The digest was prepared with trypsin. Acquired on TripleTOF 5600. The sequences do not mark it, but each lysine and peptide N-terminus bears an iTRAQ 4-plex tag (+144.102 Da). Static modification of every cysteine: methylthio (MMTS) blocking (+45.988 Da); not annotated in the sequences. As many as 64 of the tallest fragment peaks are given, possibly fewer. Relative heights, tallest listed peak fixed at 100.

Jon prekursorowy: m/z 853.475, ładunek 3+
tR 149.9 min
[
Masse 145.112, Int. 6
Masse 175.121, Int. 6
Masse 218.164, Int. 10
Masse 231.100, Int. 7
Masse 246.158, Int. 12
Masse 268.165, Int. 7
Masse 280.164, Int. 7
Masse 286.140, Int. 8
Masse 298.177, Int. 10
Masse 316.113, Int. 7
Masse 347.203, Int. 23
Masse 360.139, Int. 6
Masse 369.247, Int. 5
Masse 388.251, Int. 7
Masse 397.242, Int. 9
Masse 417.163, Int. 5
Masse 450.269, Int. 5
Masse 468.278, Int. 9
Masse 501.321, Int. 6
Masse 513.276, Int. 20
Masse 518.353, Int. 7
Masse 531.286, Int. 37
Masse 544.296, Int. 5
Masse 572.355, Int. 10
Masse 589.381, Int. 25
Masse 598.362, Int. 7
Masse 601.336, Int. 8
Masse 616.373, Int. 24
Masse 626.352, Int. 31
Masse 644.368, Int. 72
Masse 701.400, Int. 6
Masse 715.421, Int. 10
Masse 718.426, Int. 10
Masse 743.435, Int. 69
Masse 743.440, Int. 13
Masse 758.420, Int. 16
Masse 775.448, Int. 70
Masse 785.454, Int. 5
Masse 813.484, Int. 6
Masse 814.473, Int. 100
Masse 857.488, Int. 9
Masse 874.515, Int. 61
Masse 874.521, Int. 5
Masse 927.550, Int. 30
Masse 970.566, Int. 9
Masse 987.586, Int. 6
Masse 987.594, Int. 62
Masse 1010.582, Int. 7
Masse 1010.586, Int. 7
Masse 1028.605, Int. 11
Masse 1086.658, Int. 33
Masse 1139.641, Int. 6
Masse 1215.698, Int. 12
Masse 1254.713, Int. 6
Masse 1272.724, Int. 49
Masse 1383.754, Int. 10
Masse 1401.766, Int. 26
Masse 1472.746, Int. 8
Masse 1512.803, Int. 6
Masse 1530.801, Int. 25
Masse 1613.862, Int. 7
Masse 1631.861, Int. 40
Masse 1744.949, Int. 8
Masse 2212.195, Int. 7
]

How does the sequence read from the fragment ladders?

The precursor, m/z 853.475 with charge state 3+, has neutral mass 2557.403 Da.

Starting from water plus a proton (19.018), the y series reads from the C-terminus:
y1 175.121: +156.103 = R
y3 518.353: +343.232 = a gap that may be A + K(+144.10) (this step gives no order)
y4 589.381: +71.028 = A
y5 718.426: +129.045 = E
y6 775.448: +57.022 = G
y7 874.521: +99.073 = V
y8 987.594: +113.073 = L/I
y9 1086.658: +99.064 = V
y10 1215.698: +129.040 = E
y11 1272.724: +57.026 = G
y12 1401.766: +129.042 = E
y13 1530.801: +129.035 = E
y14 1631.861: +101.060 = T
y15 1744.949: +113.088 = L/I
Last y ion to whole peptide (MH+): 813.46 = a gap, not read here

With a proton (1.007) as the starting point, the b ladder from the N-terminus reads:
b1 246.158: +245.151 = T with the terminal +144.10
b2 347.203: +101.045 = T
b4 531.286: +184.083 = a gap that may be P + S (this step gives no order)
b5 644.368: +113.082 = L/I
b6 743.440: +99.072 = V
b7 814.473: +71.033 = A
b8 927.550: +113.077 = L/I
b9 1028.605: +101.055 = T
b 1472.746: +444.141 = a gap, not read here

Result: TT(184.083 Da)LVALTEEGEVLVGEA(343.232 Da)R, incomplete where a mass is shown. L is written for L/I.

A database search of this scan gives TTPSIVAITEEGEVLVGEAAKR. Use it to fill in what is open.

- PS: calculated 184.085, observed 184.083
- AK[iTRAQ4plex]: calculated 343.234, observed 343.232
The whole peptide comes to 2557.421 Da, against 2557.403 measured.

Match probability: 99%
Peak annotations:
y(1) 175.121
y(3) 518.353
y(4) 589.381
y(5) 718.426
y(6) 775.448
y(7) 874.521
y(8) 987.594
y(9) 1086.658
y(10) 1215.698
y(11) 1272.724
y(12) 1401.766
y(12)++ 701.400
y(13) 1530.801
y(14) 1631.861
y(15) 1744.949
y(20) 2212.195
b(1) 246.158
b(2) 347.203
b(4) 531.286
b(5) 644.368
b(6) 743.440
b(7) 814.473
b(8) 927.550
b(9) 1028.605
b(13) 1472.746
y(3)-NH3 501.321
y(4)-NH3 572.355
y(6)-NH3 758.420
y(7)-NH3 857.488
y(8)-NH3 970.566
y(11)-H2O 1254.713
y(12)-H2O 1383.754
y(13)-H2O 1512.803
y(14)-H2O 1613.862
b(4)-H2O 513.276
b(5)-H2O 626.352
b(9)-H2O 1010.586
b(10)-H2O 1139.641
a(1) 218.164
a(5) 616.373
int(TPS) 286.140
int(EEG) 316.113
int(TEE) 360.139
int(VLVG) 369.247
int(PSIV) 397.242
int(PSIVA) 468.278